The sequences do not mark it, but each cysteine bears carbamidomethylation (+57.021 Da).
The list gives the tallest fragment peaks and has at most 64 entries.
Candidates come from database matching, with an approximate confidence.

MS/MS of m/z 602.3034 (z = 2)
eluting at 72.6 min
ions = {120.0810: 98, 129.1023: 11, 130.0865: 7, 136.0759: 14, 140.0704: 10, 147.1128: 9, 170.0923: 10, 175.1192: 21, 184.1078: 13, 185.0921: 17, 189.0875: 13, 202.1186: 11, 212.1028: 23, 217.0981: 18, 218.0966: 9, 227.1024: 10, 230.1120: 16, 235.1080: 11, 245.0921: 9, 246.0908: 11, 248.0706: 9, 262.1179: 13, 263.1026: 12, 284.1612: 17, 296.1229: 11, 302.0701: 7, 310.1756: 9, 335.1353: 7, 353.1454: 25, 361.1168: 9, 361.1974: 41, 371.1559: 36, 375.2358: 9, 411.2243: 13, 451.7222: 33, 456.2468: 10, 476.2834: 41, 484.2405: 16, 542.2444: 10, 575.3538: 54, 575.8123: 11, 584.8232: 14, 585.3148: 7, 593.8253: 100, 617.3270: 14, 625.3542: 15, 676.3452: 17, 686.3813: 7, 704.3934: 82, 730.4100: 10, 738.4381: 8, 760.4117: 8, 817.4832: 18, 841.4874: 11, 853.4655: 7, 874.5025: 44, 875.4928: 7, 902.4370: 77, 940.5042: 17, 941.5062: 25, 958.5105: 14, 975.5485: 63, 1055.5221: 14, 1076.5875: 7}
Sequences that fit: {"NMDLLLNNEK": "90%"}
Modifications: none
Formula: C50H86N14O18S
Monoisotopic mass: 1202.5965 Da
Explained intensity: 8%
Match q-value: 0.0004
Precursor neutral mass: 1202.592 Da
Interpreted peaks: y8-18 940.5042; y5 617.3270; y8 958.5105; b2 246.0908; y1-18 129.1023; y6 730.4100; a2 218.0966; b3 361.1168; y1 147.1128; y1-17 130.0865
Probably mixed in: FNSDITLTYK/2 at m/z 601.31, with b2 262.1179; y2 310.1756; y3 411.2243; y5 625.3542; y6 738.4381; y7 853.4655

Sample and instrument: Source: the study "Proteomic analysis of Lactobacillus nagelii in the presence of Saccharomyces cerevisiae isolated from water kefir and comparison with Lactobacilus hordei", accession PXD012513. Experimental condition: organism: Liquorilactobacillus hordei; strain: TMW 1.1822; material: whole culture cells; treatment: none (single culture); time: 10 hour; medium: water kefir medium. Digestion protease: trypsin. Acquired on Q Exactive HF with HCD.